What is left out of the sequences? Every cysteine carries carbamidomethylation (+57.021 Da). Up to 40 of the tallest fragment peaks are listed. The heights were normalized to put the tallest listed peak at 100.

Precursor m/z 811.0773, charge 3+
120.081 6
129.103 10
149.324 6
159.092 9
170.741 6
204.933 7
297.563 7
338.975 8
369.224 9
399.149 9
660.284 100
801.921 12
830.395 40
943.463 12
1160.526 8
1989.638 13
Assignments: 660.28: y6 | 830.40: y8 +GI | 943.46: y9 +L | 129.10: y1-H2O | 120.08: b2-H2O++ | 399.15: internal PGED | 159.09: Imm-W
Best candidate: KQPTPPPDQWAEILGIPGEDDK
Match probability: 60%
Close rivals: anything else (40%)
Observed mass: 2430.210 Da

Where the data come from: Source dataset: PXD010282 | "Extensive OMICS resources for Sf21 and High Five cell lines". The study's record names Spodoptera frugiperda and Trichoplusia ni. Recorded for this sample: strain: High Five; material: cells; extract: tryptic peptides, high pH reversed-phase prefractionated; method: MaxQuant Andromeda peak list, HCD FTMS. The sample was digested using trypsin. Charge deconvolution was applied to those fragments whose charge was readable.